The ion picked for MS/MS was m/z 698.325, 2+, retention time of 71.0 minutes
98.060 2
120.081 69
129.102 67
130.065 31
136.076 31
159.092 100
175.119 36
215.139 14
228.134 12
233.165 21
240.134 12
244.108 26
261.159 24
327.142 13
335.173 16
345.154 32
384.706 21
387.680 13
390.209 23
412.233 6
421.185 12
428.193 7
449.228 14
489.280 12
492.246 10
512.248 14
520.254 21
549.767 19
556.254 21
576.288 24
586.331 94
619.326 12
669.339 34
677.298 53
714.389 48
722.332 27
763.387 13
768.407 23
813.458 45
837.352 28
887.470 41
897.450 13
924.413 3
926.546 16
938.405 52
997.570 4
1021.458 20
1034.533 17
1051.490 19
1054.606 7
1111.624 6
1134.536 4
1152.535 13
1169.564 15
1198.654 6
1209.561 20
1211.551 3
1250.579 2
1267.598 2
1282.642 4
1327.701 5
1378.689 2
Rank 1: WGTLTDCVVMRD (0.99)
Modified residues: none | Formula: C59H94N16O19S2 | Matched intensity: 28% | Bond coverage: 9 of 11 | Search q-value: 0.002 | Peptide ends: one end was not made by the enzyme
Peak labels:
  159.09 immonium W
  244.11 b_2
  327.14 b_3-H2O
  345.15 b_3
  421.19 y_3
  520.25 y_4
  619.33 y_5
  722.33 y_6
  837.35 y_7
  938.41 y_8
  1051.49 y_9
  1134.54 y_10-H2O
  1152.54 y_10
  1209.56 y_11

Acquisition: Species sampled: Mus musculus. Recorded for this sample: material: nuclear extract; extract: GFP-trap immunoprecipitate. The peptides come from proteins digested with trypsin. MS2 spectra: HCD, acquired on Q Exactive HF-X.